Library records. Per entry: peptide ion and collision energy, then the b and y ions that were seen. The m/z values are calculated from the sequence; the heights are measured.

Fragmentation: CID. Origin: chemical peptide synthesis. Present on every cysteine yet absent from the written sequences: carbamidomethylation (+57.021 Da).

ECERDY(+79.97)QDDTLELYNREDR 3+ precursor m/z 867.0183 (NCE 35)
> m/z 290.15 I 20 <y2>
> m/z 345.63 I 1 <b5²⁺>
> m/z 419.19 I 2 <y3>
> m/z 426.70 I 6 <y6²⁺>
> m/z 483.24 I 23 <y7²⁺>
> m/z 547.76 I 10 <y8²⁺>
> m/z 575.29 I 6 <y4>
> m/z 588.69 I 2 <b8²⁺>
> m/z 604.31 I 7 <y9²⁺>
> m/z 646.20 I 6 <b9²⁺>
> m/z 654.83 I 100 <y10²⁺>
> m/z 689.33 I 5 <y5>
> m/z 690.25 I 7 <b5>
> m/z 712.34 I 73 <y11²⁺>
> m/z 753.27 I 5 <b11²⁺>
> m/z 769.86 I 12 <y12²⁺>
> m/z 817.79 I 30 <b12²⁺>
> m/z 833.89 I 9 <y13²⁺>
> m/z 852.40 I 8 <y6>
> m/z 874.33 I 1 <b13²⁺>
> m/z 933.28 I 9 <b6>
> m/z 955.86 I 37 <b14²⁺>
> m/z 965.48 I 2 <y7>
> m/z 1012.92 I 16 <y15²⁺>
> m/z 1061.34 I 5 <b7>
> m/z 1090.97 I 3 <y16²⁺>
> m/z 1094.52 I 2 <y8>
> m/z 1155.49 I 23 <y17²⁺>
> m/z 1176.37 I 4 <b8>
> m/z 1207.61 I 2 <y9>
> m/z 1212.97 I 23 <b18²⁺>
> m/z 1235.50 I 31 <y18²⁺>
> m/z 1291.39 I 5 <b9>
> m/z 1634.57 I 1 <b12>

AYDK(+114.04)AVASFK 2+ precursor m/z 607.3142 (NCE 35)
> m/z 235.11 I 11 <b2>
> m/z 276.16 I 2 <y5²⁺>
> m/z 294.18 I 16 <y2>
> m/z 311.68 I 2 <y6²⁺>
> m/z 350.13 I 9 <b3>
> m/z 381.21 I 75 <y3>
> m/z 432.75 I 22 <y7²⁺>
> m/z 452.25 I 88 <y4>
> m/z 490.26 I 100 <y8²⁺>
> m/z 551.32 I 50 <y5>
> m/z 571.80 I 32 <y9²⁺>
> m/z 592.27 I 24 <b4>
> m/z 622.36 I 63 <y6>
> m/z 663.31 I 22 <b5>
> m/z 762.38 I 55 <b6>
> m/z 833.42 I 54 <b7>
> m/z 864.49 I 29 <y7>
> m/z 920.45 I 15 <b8>
> m/z 979.52 I 57 <y8>
> m/z 1067.52 I 18 <b9>

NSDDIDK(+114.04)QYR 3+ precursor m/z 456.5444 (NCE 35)
> m/z 175.12 I 11 <y1>
> m/z 202.08 I 19 <b2>
> m/z 233.62 I 2 <y3²⁺>
> m/z 317.11 I 2 <b3>
> m/z 338.18 I 46 <y2>
> m/z 354.69 I 61 <y4²⁺>
> m/z 412.21 I 37 <y5²⁺>
> m/z 432.14 I 30 <b4>
> m/z 466.24 I 43 <y3>
> m/z 468.75 I 62 <y6²⁺>
> m/z 515.73 I 5 <b8²⁺>
> m/z 526.26 I 28 <y7²⁺>
> m/z 545.22 I 7 <b5>
> m/z 583.78 I 100 <y8²⁺>
> m/z 597.26 I 4 <b9²⁺>
> m/z 627.29 I 79 <y9²⁺>
> m/z 660.25 I 6 <b6>
> m/z 708.38 I 4 <y4>
> m/z 823.41 I 4 <y5>

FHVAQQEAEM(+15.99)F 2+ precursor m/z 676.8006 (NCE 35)
> m/z 285.13 I 9 <b2>
> m/z 313.12 I 28 <y2>
> m/z 384.20 I 10 <b3>
> m/z 442.16 I 10 <y3>
> m/z 455.24 I 9 <b4>
> m/z 456.22 I 3 <b8²⁺>
> m/z 513.20 I 14 <y4>
> m/z 520.74 I 8 <b9²⁺>
> m/z 583.30 I 24 <b5>
> m/z 594.26 I 100 <b10²⁺>
> m/z 603.27 I 4 <y10²⁺>
> m/z 642.24 I 10 <y5>
> m/z 711.36 I 24 <b6>
> m/z 770.30 I 12 <y6>
> m/z 840.40 I 36 <b7>
> m/z 898.36 I 6 <y7>
> m/z 911.44 I 37 <b8>
> m/z 969.40 I 4 <y8>
> m/z 1040.48 I 49 <b9>
> m/z 1068.47 I 3 <y9>
> m/z 1187.52 I 3 <b10>

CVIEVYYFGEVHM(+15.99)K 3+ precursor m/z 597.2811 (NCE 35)
> m/z 260.11 I 15 <b2>
> m/z 294.15 I 10 <y2>
> m/z 330.16 I 3 <y5²⁺>
> m/z 358.67 I 3 <y6²⁺>
> m/z 373.19 I 5 <b3>
> m/z 431.21 I 5 <y3>
> m/z 432.21 I 12 <y7²⁺>
> m/z 502.23 I 5 <b4>
> m/z 513.74 I 15 <y8²⁺>
> m/z 530.28 I 7 <y4>
> m/z 644.81 I 18 <y10²⁺>
> m/z 659.32 I 3 <y5>
> m/z 709.33 I 33 <y11²⁺>
> m/z 716.34 I 15 <y6>
> m/z 748.85 I 3 <b12²⁺>
> m/z 764.36 I 13 <b6>
> m/z 765.87 I 100 <y12²⁺>
> m/z 815.40 I 5 <y13²⁺>
> m/z 822.37 I 3 <b13²⁺>
> m/z 863.41 I 10 <y7>
> m/z 927.43 I 5 <b7>
> m/z 1026.47 I 3 <y8>
> m/z 1189.53 I 2 <y9>

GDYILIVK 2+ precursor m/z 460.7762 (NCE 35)
> m/z 147.11 I 21 <y1>
> m/z 173.06 I 21 <b2>
> m/z 246.18 I 18 <y2>
> m/z 293.22 I 1 <y5²⁺>
> m/z 336.12 I 20 <b3>
> m/z 359.27 I 37 <y3>
> m/z 374.75 I 57 <y6²⁺>
> m/z 432.27 I 51 <y7²⁺>
> m/z 449.20 I 19 <b4>
> m/z 472.35 I 67 <y4>
> m/z 562.29 I 18 <b5>
> m/z 585.43 I 44 <y5>
> m/z 675.37 I 16 <b6>
> m/z 748.50 I 70 <y6>
> m/z 774.44 I 100 <b7>

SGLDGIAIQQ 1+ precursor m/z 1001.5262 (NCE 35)
> m/z 373.17 I 4 <b4>
> m/z 388.22 I 4 <y3>
> m/z 430.19 I 1 <b5>
> m/z 459.26 I 18 <y4>
> m/z 543.28 I 14 <b6>
> m/z 572.34 I 2 <y5>
> m/z 614.31 I 51 <b7>
> m/z 629.36 I 12 <y6>
> m/z 727.40 I 100 <b8>
> m/z 744.39 I 12 <y7>
> m/z 855.46 I 59 <b9>
> m/z 857.47 I 5 <y8>

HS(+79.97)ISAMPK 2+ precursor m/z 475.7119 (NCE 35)
> m/z 147.11 I 25 <y1>
> m/z 223.63 I 3 <y4²⁺>
> m/z 244.17 I 100 <y2>
> m/z 253.09 I 1 <b4²⁺>
> m/z 267.14 I 2 <y5²⁺>
> m/z 288.61 I 2 <b5²⁺>
> m/z 305.06 I 20 <b2>
> m/z 323.68 I 4 <y6²⁺>
> m/z 354.13 I 5 <b6²⁺>
> m/z 375.21 I 28 <y3>
> m/z 402.66 I 10 <b7²⁺>
> m/z 407.18 I 6 <y7²⁺>
> m/z 418.15 I 55 <b3>
> m/z 446.24 I 13 <y4>
> m/z 505.18 I 4 <b4>
> m/z 533.28 I 19 <y5>
> m/z 576.22 I 16 <b5>
> m/z 646.36 I 21 <y6>
> m/z 707.26 I 90 <b6>
> m/z 804.31 I 6 <b7>
> m/z 813.36 I 16 <y7>